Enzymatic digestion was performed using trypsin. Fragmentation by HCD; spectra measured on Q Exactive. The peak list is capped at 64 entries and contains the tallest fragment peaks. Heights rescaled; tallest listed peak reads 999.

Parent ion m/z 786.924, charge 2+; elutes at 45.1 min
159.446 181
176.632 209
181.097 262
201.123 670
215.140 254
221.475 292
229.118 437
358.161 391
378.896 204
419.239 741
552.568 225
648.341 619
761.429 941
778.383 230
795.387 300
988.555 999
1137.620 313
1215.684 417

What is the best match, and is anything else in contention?
DLENLNLLTQPFR
How sure: secure
Alternative assignments: nothing close

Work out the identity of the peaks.
y3 419.239
y5 648.341
y6 761.429
y8 988.555
y10 1215.684
b2 229.118
b3 358.161
b7-NH3 795.387
a2 201.123
int(LT) 215.140

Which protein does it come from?
Vacuole membrane protein 1 (LOC104246780, A0A1U7YQ42, Nicotiana sylvestris), residues 34 to 46 (shared; other genes: 2).

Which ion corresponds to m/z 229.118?
You are looking at b2 at m/z 229.118, which corresponds to the first 2 residues (DL), charge 1+.

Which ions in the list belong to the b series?
b2 and b3.